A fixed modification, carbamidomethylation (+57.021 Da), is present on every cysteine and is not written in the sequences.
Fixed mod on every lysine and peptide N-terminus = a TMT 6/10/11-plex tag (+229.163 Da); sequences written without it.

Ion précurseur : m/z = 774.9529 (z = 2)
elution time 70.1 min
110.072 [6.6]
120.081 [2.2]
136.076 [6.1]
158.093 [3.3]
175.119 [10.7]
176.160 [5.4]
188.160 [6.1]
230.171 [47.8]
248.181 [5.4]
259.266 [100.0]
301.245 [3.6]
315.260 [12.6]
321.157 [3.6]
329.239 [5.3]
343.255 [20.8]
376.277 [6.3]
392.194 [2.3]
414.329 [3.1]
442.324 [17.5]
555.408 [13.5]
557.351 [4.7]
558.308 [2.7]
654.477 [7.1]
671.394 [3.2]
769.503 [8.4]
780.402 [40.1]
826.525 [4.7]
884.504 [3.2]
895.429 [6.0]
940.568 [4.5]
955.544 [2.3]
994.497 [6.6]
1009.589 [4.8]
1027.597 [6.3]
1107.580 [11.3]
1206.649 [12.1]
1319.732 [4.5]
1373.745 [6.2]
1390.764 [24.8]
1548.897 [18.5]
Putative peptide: LVLVDGNSLAYR (confidence 0.99)
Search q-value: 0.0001
Protein match: DNA polymerase I (polA, O34996)
Protein positions: 7-18
Measured neutral mass: 1547.891 Da
Peaks accounted for: 230.171: tag ion; 780.402: y7; 343.255: b1; 1548.897: precursor; 442.324: b2; 555.408: b3; 315.260: a1; 1206.649: y11; 1107.580: y10; 175.119: y1; 769.503: b5; 654.477: b4; 994.497: y9; 1027.597: b8; 136.076: imm Y; 895.429: y8; 1009.589: b8-H2O; 826.525: b6; 940.568: b7; 321.157: y2-NH3; 158.093: y1-NH3; 414.329: a2; 392.194: y3-NH3

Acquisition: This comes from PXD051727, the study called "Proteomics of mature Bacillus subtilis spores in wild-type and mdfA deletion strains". Organism: Bacillus subtilis PY79. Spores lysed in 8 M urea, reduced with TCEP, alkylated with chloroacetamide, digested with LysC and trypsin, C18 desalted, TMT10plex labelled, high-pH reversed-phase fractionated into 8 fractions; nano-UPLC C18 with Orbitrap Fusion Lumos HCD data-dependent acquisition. The sample: strain: PY79; material: mature spores; extract: high pH reversed-phase peptide fraction; fraction: 5. Digestion was done with trypsin.